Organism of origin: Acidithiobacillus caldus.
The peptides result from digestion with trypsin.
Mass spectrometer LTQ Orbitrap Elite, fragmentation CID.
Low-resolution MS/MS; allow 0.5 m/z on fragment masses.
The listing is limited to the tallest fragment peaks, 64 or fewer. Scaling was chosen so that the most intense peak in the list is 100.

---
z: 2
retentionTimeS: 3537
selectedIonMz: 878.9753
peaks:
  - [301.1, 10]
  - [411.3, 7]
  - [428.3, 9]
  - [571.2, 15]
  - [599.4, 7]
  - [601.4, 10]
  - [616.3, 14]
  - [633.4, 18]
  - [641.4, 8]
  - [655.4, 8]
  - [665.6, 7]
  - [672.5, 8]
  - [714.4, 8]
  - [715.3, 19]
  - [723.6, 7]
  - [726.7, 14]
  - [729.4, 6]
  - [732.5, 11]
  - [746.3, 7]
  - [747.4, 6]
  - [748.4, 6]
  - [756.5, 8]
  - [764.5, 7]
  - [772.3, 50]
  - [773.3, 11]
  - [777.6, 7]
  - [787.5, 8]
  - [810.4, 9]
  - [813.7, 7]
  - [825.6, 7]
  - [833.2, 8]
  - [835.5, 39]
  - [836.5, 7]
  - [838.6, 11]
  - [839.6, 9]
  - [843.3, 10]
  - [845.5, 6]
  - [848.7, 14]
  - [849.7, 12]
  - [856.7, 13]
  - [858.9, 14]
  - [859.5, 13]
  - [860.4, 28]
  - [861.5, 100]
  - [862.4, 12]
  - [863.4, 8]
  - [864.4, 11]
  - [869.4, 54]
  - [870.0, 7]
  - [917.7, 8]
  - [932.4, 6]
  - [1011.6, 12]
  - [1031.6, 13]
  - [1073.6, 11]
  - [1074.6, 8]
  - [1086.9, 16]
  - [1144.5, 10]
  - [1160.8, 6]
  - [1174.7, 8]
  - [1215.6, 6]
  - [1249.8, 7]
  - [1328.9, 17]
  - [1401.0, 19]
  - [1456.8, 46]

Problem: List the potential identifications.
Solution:
* GKGNPEYWVALIQPGK (99%)

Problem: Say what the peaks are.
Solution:
ion	m/z
y(3)	301.1
y(6)	655.4
y(7)	726.7
y(8)	825.6
y(9)	1011.6
y(10)	1174.7
y(12)	1401.0
b(7)	746.3
b(8)	932.4
b(9)	1031.6
b(11)	1215.6
b(12)	1328.9
b(13)	1456.8
y(4)-H2O	411.3
b(7)-NH3	729.4
prec-H2O++	870.0

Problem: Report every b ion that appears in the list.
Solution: b7, b8, b9, b11, b12 and b13.